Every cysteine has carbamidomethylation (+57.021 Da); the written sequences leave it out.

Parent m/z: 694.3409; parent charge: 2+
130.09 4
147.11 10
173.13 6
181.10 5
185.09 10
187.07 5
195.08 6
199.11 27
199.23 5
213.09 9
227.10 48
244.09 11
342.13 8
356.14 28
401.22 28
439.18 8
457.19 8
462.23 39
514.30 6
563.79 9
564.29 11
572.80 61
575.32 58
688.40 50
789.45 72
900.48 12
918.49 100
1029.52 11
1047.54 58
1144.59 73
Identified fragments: 147.11 is y1 +K | 462.23 is y4 +N[-17.0265]AF | 575.32 is y5 +L | 688.40 is y6 +I | 789.45 is y7 +T | 918.49 is y8 +E | 1047.54 is y9 +E | 1144.59 is y10 +P | 572.80 is y10++ | 244.09 is b3 +GAD | 130.09 is y1-NH3 | 900.48 is y8-H2O | 1029.52 is y9-H2O | 563.79 is y10-H2O++ | 185.09 is DP-CO internal | 187.07 is AD internal | 199.11 is PE-CO internal | 213.09 is DP internal | 227.10 is PE internal | 342.13 is DPE internal | 356.14 is PEE internal | 457.19 is PEET internal | 564.29 is y10-H2O++ iso1
Shortlist: {"GADPEETILN[-17.0265]AFK": 0.70}

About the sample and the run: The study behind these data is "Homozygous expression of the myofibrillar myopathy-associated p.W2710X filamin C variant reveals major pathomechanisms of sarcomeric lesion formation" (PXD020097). The sample was sourced from Mus musculus. The sample: material: soleus muscle fiber sarcoplasm, laser-microdissected; extract: tryptic digest. For digestion, trypsin was used. The experiment used Q Exactive as its mass spectrometer.